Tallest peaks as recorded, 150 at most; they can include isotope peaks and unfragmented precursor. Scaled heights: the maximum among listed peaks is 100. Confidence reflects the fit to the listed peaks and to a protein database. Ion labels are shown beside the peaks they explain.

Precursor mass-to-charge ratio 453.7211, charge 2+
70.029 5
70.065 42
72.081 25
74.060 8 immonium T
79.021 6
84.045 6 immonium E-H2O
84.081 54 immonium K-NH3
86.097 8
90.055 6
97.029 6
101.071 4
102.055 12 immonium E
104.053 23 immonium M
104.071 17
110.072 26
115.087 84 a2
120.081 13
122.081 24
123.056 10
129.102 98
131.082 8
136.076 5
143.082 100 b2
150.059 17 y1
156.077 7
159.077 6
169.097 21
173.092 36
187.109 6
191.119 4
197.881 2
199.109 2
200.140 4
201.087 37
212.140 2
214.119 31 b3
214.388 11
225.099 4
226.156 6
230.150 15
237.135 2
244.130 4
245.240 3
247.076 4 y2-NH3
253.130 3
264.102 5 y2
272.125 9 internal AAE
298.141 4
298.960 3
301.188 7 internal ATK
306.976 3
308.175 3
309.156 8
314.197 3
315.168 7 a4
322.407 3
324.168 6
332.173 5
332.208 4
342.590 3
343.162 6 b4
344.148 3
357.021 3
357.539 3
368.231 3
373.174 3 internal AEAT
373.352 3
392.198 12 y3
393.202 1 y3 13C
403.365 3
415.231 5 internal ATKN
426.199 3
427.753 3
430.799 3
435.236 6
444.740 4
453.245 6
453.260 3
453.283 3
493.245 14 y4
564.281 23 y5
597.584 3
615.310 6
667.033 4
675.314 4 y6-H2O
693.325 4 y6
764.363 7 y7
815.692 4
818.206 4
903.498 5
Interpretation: AAAEATKNM 99%
Modifications: none
Monoisotopic mass: 905.4277 Da
Precursor error: -0.0 ppm
Bonds covered: 7 of 8
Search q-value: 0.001
Observed mass: 905.428 Da
Order not shown by the fragments: none

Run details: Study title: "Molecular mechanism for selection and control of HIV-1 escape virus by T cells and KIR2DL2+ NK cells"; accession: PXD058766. Species listed for the study: Homo sapiens and Human immunodeficiency virus 1. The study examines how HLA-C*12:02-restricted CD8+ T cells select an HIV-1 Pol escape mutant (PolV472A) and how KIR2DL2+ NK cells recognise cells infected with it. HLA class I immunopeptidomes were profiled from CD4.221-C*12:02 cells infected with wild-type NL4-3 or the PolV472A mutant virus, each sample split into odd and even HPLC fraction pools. Sample conditions: strain: CD4.221-C*12:02; material: B lymphoblastoid cells; treatment: HIV-1 NL4-3 PolV472A infection; genotype: virus Pol V472A mutant; time: 3 days post infection; extract: HLA class I peptides (W6/32 immunoprecipitation); fraction: odd fraction pool. Data were acquired on peptides that had not been treated with a protease. Measured on Q Exactive HF.